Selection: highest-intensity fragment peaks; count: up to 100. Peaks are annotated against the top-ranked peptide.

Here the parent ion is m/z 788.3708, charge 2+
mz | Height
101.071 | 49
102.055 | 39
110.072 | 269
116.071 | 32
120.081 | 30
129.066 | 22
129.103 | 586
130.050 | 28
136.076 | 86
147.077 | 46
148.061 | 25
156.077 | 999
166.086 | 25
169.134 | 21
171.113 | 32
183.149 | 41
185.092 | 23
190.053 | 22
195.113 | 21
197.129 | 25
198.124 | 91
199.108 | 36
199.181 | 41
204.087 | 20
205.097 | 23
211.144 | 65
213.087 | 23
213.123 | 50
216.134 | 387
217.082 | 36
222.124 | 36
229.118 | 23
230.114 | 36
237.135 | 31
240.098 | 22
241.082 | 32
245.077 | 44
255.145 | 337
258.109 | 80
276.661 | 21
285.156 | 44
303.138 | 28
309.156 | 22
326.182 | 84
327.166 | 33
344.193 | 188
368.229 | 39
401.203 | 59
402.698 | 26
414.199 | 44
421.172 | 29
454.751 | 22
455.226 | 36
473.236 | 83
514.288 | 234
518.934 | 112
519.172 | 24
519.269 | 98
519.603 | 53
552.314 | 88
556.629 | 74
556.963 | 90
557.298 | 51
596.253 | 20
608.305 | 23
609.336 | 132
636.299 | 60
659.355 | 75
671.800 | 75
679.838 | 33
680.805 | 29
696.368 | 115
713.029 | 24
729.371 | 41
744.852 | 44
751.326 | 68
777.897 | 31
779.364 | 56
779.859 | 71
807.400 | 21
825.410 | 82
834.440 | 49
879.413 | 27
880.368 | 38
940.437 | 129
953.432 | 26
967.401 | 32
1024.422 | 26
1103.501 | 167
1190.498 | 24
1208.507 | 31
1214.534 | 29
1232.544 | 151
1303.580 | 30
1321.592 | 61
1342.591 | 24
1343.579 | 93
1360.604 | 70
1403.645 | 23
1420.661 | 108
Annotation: 156.077: y1 +H, 255.145: y2 +V, 368.229: y3 +I, 552.314: y5 +PS, 609.336: y6 +G, 696.368: y7 +S, 825.410: y8 +E, 940.437: y9 +D, 1103.501: y10 +Y, 1232.544: y11 +E, 1360.604: y12 +Q, 680.805: y12++, 744.852: y13++ +K, 216.134: b2 +SK, 344.193: b3 +Q, 473.236: b4 +E, 636.299: b5 +Y, 751.326: b6 +D, 880.368: b7 +E, 967.401: b8 +S, 1024.422: b9 +G, 1208.507: b11 +PS, 1321.592: b12 +I, 1420.661: b13 +V, 237.135: y2-H2O, 807.400: y8-H2O, 1214.534: y11-H2O, 1342.591: y12-H2O, 1343.579: y12-NH3, 671.800: y12-H2O++, 198.124: b2-H2O, 199.108: b2-NH3, 326.182: b3-H2O, 327.166: b3-NH3, 455.226: b4-H2O, 1190.498: b11-H2O, 1303.580: b12-H2O, 1403.645: b13-NH3, 608.305: a5, 779.364: precursor-H2O++, 779.859: precursor-NH3++, 185.092: int(PS), 217.082: int(ES), 230.114: int(QE-CO), 240.098: int(QE-H2O), 245.077: int(DE), 258.109: int(QE), 421.172: int(QEY), 101.071: immonium Q, 102.055: immonium E, 110.072: immonium H, 136.076: immonium Y
Best hit: SKQEYDESGPSIVH (prob. 99%)
Precursor mass error: +3.7 ppm
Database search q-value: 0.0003
Neutral mass: 1574.727 Da

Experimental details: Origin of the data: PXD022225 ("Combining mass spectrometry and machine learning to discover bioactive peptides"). The biological source of the sample is Mus musculus. Peptidome map of seven metabolically active mouse tissues (liver, muscle, ileum, brain, pancreas, epididymal and subcutaneous fat) from four diabetes-research mouse groups: leptin receptor-deficient db/db versus db/+ on C57BL/KS, and C57BL/6J on low-fat versus high-fat diet, with 12 animals per group. The data were used to train a machine learning model that ranks candidate bioactive peptides, some of which were then tested for function. Sample conditions: material: brain; strain: C57BL/KS; genotype: Lepr db/+; health: lean control; time: age 15 weeks. The peptides under study were measured in the absence of a protease digestion step. Fragmentation type: HCD.